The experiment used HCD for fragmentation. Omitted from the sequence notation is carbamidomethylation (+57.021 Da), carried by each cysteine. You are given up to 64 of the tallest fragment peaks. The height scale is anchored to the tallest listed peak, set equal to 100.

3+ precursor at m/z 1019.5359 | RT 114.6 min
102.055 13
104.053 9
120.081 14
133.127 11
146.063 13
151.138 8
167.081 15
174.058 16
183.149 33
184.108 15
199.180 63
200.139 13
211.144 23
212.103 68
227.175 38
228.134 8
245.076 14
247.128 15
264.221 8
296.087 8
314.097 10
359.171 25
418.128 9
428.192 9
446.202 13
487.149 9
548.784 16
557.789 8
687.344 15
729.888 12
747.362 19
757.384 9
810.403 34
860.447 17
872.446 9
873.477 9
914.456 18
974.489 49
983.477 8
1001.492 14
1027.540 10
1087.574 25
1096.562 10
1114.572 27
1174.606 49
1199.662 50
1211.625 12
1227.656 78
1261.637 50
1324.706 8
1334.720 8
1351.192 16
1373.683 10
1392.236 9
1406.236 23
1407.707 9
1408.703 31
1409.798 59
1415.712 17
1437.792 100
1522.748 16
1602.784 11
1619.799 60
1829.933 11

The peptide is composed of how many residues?
It has 27 residues.

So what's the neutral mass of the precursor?
The neutral mass is 3055.586 Da, from (m/z − 1.00728) × 3.

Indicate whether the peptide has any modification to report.
No, none to report.

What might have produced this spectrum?
LLEGEESRISLPLPNFSSLNLRETNLD (confidence 99%)

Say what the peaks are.
b13	1437.792
b11	1227.656
int PN	212.103
a2	199.180
y14	1619.799
a13	1409.798
y11	1261.637
a11	1199.662
y8	974.489
y10	1174.606
b2	227.175
y14²⁺	810.403
int LP-CO	183.149
y12	1408.703
b10	1114.572
int PNF	359.171
y9	1087.574
int LP	211.144
y6	747.362
b8	914.456
y25²⁺	1415.712
y7	860.447
y13	1522.748
b10-H2O²⁺	548.784
y24²⁺	1351.192
y2	247.128
int PN-CO	184.108
imm F	120.081
int LN-CO	200.139
int PNFS	446.202
imm E	102.055
y16	1829.933
y14-NH3	1602.784
b9	1027.540
b10-H2O	1096.562
int LN	228.134
b12	1324.706
b10²⁺	557.789